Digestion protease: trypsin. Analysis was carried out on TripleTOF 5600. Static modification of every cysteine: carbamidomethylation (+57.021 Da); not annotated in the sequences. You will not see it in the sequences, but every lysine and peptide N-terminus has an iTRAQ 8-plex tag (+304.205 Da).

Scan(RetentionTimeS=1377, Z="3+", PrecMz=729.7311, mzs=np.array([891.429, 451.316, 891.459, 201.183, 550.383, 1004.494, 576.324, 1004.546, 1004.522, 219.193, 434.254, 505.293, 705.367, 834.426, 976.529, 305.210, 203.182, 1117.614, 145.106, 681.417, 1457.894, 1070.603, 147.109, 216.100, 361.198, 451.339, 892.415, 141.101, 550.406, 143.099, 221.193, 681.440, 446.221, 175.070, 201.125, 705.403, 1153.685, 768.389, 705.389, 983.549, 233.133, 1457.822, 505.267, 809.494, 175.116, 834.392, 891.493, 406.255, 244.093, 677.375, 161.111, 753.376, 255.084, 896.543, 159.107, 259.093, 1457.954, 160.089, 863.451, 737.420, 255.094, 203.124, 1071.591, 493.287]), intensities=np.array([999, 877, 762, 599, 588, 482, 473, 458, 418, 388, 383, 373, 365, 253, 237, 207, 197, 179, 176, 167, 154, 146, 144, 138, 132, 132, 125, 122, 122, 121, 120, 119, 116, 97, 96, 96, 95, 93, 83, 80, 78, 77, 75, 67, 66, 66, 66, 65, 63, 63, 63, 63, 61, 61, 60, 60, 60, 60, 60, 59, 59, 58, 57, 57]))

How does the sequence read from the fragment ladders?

Precursor: m/z 729.7311; charge: 3+; neutral mass: 2186.171 Da.

Take water plus a proton (19.018) as the start and read the y series from the C-terminus:
y1 451.316: +432.298 = K(+304.21)
y2 550.383: +99.067 = V
y3 681.417: +131.034 = M
y4 809.494: +128.077 = Q
y6 983.549: +174.055 = possibly S + S
Subtracting the last y ion from MH+: 1203.63 = an unresolved gap

The b ions, taken from the N-terminus, build up from a proton (1.007):
b1 434.254: +433.247 = E with the terminal +304.21
b2 505.293: +71.039 = A
b3 576.324: +71.031 = A
b4 705.367: +129.043 = E
b5 834.426: +129.059 = E
b6 891.429: +57.003 = G
b7 1004.522: +113.093 = L/I
b8 1117.614: +113.092 = L/I

Across the two ladders, b 1117.614 to the complement of y 983.549: 87.02 = S

These singly charged ions give only part of the sequence: EAAEEGLLS(174.055 Da)QMVK. I and L are not distinguished.

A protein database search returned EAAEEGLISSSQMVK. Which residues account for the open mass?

174.055 Da is SS, whose residues add up to 174.064.
Its calculated mass is 2186.171 Da, and the precursor gives 2186.171.

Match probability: 0.99
Fragment matches: [(175.070, "internal SS"), (201.125, "internal IS"), (216.100, "internal SQ"), (259.093, "internal EE"), (305.210, "intact tag"), (406.255, "a1"), (434.254, "b1"), (451.316, "y1"), (505.293, "b2"), (550.383, "y2"), (576.324, "b3"), (677.375, "a4"), (681.417, "y3"), (705.367, "b4"), (809.494, "y4"), (834.426, "b5"), (891.429, "b6"), (976.529, "a7"), (983.549, "y6"), (1004.522, "b7"), (1070.603, "y7"), (1117.614, "b8")]